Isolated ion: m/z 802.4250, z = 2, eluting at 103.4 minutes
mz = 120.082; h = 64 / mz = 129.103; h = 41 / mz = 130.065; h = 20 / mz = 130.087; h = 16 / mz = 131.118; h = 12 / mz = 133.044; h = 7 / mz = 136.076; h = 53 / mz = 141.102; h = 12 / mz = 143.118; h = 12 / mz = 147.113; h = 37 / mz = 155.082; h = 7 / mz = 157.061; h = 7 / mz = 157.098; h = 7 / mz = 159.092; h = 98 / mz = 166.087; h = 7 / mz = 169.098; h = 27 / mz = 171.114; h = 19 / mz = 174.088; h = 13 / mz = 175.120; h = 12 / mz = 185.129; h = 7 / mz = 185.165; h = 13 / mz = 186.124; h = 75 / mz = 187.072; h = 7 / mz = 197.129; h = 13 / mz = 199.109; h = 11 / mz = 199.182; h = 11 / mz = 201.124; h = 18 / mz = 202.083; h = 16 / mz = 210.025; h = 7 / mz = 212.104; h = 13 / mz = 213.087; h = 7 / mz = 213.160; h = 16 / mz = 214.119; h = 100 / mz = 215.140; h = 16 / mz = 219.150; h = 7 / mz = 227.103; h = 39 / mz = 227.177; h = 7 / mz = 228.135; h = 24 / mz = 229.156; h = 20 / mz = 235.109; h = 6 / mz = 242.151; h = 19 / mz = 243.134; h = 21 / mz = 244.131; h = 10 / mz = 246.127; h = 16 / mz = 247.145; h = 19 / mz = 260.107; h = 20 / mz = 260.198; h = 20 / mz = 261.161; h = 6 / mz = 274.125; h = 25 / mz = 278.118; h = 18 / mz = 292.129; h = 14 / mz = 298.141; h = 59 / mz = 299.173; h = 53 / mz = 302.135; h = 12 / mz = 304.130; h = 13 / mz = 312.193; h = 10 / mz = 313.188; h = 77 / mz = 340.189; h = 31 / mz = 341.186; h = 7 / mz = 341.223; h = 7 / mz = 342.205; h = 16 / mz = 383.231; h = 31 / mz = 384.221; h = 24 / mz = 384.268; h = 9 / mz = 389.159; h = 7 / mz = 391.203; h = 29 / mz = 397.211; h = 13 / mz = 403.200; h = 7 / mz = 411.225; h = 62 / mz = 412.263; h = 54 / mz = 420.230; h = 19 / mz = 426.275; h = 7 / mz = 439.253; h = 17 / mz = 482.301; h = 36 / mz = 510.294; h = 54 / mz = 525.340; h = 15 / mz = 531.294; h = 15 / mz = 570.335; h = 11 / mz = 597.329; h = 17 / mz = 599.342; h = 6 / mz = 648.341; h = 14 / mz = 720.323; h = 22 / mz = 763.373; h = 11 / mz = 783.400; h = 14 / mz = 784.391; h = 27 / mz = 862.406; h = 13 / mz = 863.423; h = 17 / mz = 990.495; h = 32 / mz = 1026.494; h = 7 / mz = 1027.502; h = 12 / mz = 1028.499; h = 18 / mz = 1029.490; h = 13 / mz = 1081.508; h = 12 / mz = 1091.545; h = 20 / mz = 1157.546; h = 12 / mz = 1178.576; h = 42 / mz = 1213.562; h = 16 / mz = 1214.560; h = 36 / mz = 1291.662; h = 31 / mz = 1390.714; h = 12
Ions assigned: 147.11 -> y1 +K, 260.20 -> y2 +L, 420.23 -> y3 +C[Carbamidomethyl], 648.34 -> y5 +DL, 763.37 -> y6 +D, 990.50 -> y9 +GGI, 1091.55 -> y10 +T, 1178.58 -> y11 +S, 1291.66 -> y12 +L, 214.12 -> b2 +NV, 313.19 -> b3 +V, 426.28 -> b4 +L, 129.10 -> y1-H2O, 130.09 -> y1-NH3, 403.20 -> y3-NH3, 597.33 -> b6-NH3, 186.12 -> a2, 228.14 -> int. GGI, 133.04 -> immonium C(cam)
Assignment: NVVLSTGGIDDLC[Carbamidomethyl]LK
Conf.: high
Molecular formula: C68H118N18O24S
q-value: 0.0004
Protein: T-complex protein 1 subunit alpha (NEMVEDRAFT_v1g109595, A7S924)
Residues: 234-248
Measured neutral mass: 1602.835 Da
Order taken from the database: N1-V2, G7-I9, D11-L12

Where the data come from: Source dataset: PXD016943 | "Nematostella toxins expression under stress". organism=Nematostella vectensis. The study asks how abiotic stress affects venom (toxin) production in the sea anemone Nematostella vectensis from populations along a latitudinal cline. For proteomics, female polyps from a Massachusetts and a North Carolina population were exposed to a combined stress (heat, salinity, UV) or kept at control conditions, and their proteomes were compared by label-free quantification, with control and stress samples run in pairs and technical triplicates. Sample conditions: material: whole polyps (3 females pooled); strain: North Carolina population; treatment: control (20 °C, normal conditions). Enzymatic digestion was performed using trypsin. Fragmentation by HCD; spectra measured on Q Exactive.